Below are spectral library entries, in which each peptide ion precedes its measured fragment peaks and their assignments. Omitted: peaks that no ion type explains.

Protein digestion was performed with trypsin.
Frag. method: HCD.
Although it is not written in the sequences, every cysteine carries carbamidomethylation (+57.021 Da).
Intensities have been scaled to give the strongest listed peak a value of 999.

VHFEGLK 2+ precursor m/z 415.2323
102.05; 391 imm E | 110.07; 917 imm H |
120.08; 132 imm F | 129.10; 626 y1-H2O |
130.09; 378 y1-NH3 | 147.11; 643 y1 |
209.14; 169 a2 | 237.13; 544 b2 |
260.20; 63 y2 | 317.22; 250 y3 |
334.14; 265 internal-FEG | 365.70; 999 y6^2+ |
384.20; 91 b3 | 446.26; 110 y4 |
471.20; 118 internal-HFEG | 570.27; 68 b5 |
593.33; 789 y5 | 730.39; 140 y6
Assignment confidence: very high, 99%

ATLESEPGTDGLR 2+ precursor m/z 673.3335
145.10; 28 a2 | 155.08; 21 b2-H2O |
173.09; 61 b2 | 175.12; 24 y1 |
187.14; 36 internal-TL-CO | 197.13; 13 internal-TL-H2O |
199.07; 16 internal-ES-H2O | 215.14; 89 internal-TL |
217.08; 19 internal-ES | 243.13; 106 internal-LE |
268.17; 196 b3-H2O | 286.18; 22 b3 |
312.16; 23 internal-LES-H2O | 330.17; 32 internal-LES |
344.18; 29 internal-TLE | 345.22; 129 y3 |
358.19; 54 y7^2+ | 371.16; 42 internal-SEPG |
387.22; 32 a4 | 397.21; 26 b4-H2O |
415.22; 40 b4 | 460.25; 25 y4 |
466.23; 45 y9^2+ | 484.24; 39 b5-H2O |
613.28; 44 b6-H2O | 618.32; 37 y6 |
697.36; 18 y7-H2O | 698.35; 12 y7-NH3 |
715.37; 999 y7 | 826.40; 22 y8-H2O |
844.41; 144 y8 | 913.44; 26 y9-H2O |
931.45; 513 y9 | 1042.48; 55 y10-H2O |
1060.49; 286 y10 | 1173.57; 101 y11
Assignment confidence: very high, 99%

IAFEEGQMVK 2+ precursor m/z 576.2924
120.08; 379 imm F | 129.10; 68 y1-H2O |
130.09; 48 y1-NH3 | 147.11; 107 y1 |
157.13; 443 a2 | 185.13; 434 b2 |
191.12; 62 internal-AF-CO | 219.11; 54 internal-AF |
246.18; 52 y2 | 249.12; 175 internal-FE-CO |
277.12; 173 internal-FE | 297.12; 28 internal-EGQ-H2O |
315.13; 38 internal-EGQ | 317.13; 36 internal-GQM |
332.20; 60 b3 | 348.16; 27 internal-AFE |
377.22; 108 y3 | 406.16; 40 internal-FEE |
446.17; 23 internal-EGQM | 484.23; 90 y8^2+ |
505.28; 27 y4 | 562.30; 274 y5 |
673.33; 56 y6-H2O | 691.34; 582 y6 |
802.37; 93 y7-H2O | 820.39; 519 y7 |
967.45; 999 y8 | 1020.48; 22 y9-H2O |
1038.49; 656 y9
Assignment confidence: very high, 99%

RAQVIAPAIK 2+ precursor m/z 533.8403
129.10; 371 y1-H2O | 130.09; 223 y1-NH3 |
147.11; 469 y1 | 169.10; 91 internal-AP |
240.13; 49 internal-APA | 260.20; 263 y2 |
282.18; 58 internal-IAP | 284.68; 43 b5^2+ |
320.20; 221 b6^2+ | 368.73; 91 b7^2+ |
404.24; 52 b8^2+ | 428.29; 172 y4 |
455.27; 55 b4 | 499.32; 59 y5 |
525.33; 75 prec-NH3^2+ | 540.36; 54 a5 |
568.36; 188 b5 | 611.40; 73 a6 |
622.37; 57 b6-NH3 | 639.39; 608 b6 |
779.49; 186 a8 | 790.45; 44 b8-NH3 |
807.48; 999 b8 | 892.57; 366 a9 |
920.57; 590 b9
Assignment confidence: very high, 99%

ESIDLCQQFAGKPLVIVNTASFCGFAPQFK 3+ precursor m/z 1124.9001
183.15; 67 internal-PL-CO | 186.12; 89 internal-GK |
211.14; 130 internal-PL | 216.10; 51 internal-NT |
226.12; 93 internal-PQ | 229.12; 50 internal-ID |
294.18; 109 y2 | 297.16; 54 internal-APQ |
310.21; 148 internal-PLV | 312.15; 95 b3-H2O |
373.19; 57 internal-PQF | 417.15; 86 internal-CQQ |
423.30; 87 internal-PLVI | 427.18; 224 b4-H2O |
445.19; 99 b4 | 519.29; 999 y4 |
522.36; 54 internal-PLVIV | 540.27; 112 b5-H2O |
558.28; 50 b5 | 590.33; 294 y5 |
700.30; 77 b6-H2O | 737.40; 61 y6 |
794.42; 258 y7 | 846.37; 63 b7 |
954.45; 279 y8 | 956.41; 82 b8-H2O |
974.43; 83 b8 | 1101.52; 231 y9 |
1103.49; 95 b9-H2O | 1121.49; 75 b9 |
1174.52; 78 b10-H2O | 1188.55; 554 y10 |
1192.53; 103 b10 | 1259.59; 369 y11 |
1360.63; 237 y12 | 1377.64; 79 b12 |
1408.21; 83 y25^2+ | 1556.72; 73 y14-NH3 |
1573.74; 265 y14 | 1686.83; 207 prec^2+ |
1799.94; 65 b16 | 1996.03; 68 y18 |
1997.03; 98 y18 13C
Assignment confidence: very high, 99%